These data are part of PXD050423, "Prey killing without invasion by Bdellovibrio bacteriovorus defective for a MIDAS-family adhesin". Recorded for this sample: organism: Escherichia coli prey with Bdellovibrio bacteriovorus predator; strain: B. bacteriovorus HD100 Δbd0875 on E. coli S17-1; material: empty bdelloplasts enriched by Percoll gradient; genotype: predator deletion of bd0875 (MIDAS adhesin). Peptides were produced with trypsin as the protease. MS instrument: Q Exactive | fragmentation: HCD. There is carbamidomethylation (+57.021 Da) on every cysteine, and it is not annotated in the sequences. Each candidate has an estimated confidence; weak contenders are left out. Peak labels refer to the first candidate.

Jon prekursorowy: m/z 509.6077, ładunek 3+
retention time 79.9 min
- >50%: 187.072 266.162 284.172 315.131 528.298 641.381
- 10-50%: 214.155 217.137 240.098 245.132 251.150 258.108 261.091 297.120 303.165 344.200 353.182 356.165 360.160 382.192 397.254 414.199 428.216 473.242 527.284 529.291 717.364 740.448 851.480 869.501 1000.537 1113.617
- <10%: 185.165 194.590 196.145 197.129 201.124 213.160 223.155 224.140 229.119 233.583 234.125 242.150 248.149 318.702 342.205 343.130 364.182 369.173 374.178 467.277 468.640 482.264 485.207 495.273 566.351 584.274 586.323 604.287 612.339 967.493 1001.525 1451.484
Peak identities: {"y2 +HK": 284.172, "y3 +L": 397.254, "y4 +M": 528.298, "y5 +L": 641.381, "y6 +V": 740.448, "y7 +E": 869.501, "y8 +M": 1000.537, "y9 +L": 1113.617, "b4": 414.199, "b5 +L": 527.284, "y2-H2O": 266.162, "y7-H2O": 851.480, "y10-H2O²⁺": 612.339, "internal-GEQ-H2O": 297.120, "internal-GEQ": 315.131, "internal-EVL": 342.205, "internal-VLM": 344.200, "internal-LME-H2O": 356.165, "internal-MEV": 360.160, "internal-LME": 374.178, "internal-MLH": 382.192, "internal-GEQL": 428.216, "internal-LMEV": 473.242, "internal-LMLH": 495.273}
Candidates: {"VGEQLMEVLMLHK": "99%"}
Modifications: none
Calculated monoisotopic mass: 1525.7997 Da
Bonds covered: 8 of 12
Observed mass: 1525.801 Da